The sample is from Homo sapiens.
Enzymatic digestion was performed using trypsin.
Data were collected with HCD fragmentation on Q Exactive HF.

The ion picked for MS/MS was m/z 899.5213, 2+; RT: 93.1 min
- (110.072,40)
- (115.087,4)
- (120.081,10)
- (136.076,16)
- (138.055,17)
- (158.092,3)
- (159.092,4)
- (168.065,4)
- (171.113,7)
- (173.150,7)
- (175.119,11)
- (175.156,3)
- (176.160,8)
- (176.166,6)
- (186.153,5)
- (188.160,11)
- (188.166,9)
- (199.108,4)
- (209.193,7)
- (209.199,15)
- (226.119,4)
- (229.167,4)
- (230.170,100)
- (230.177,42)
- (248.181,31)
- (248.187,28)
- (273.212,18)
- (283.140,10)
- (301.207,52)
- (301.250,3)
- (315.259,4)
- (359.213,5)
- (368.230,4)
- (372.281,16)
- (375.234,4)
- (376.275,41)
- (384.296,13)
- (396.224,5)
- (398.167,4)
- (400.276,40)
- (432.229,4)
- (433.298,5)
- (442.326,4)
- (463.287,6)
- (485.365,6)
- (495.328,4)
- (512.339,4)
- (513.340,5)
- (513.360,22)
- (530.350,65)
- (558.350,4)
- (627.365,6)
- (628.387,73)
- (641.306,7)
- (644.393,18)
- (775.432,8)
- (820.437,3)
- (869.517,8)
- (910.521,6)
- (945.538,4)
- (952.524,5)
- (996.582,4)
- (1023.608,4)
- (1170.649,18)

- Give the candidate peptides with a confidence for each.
  * [TMT6plex]-AVLDPQGLMNPGK[TMT6plex] [confident, 99%]

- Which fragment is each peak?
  {"171.113": "internal GL", "226.119": "internal PQ", "230.170": "whole tag", "273.212": "a1", "283.140": "internal PQG", "301.207": "b1", "372.281": "a2", "376.275": "y1", "396.224": "internal PQGL", "398.167": "internal DPQG", "400.276": "b2", "433.298": "y2", "485.365": "a3", "512.339": "y3-H2O", "513.360": "b3", "530.350": "y3", "627.365": "y4-NH3", "628.387": "b4", "641.306": "internal PQGLMN", "644.393": "y4", "775.432": "y5", "910.521": "b7", "945.538": "y7", "1023.608": "b8", "1170.649": "y9"}

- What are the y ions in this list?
  y1, y2, y3, y4, y5, y7 and y9.

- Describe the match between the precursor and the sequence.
  Calculated m/z: 899.5185; error: +3.1 ppm.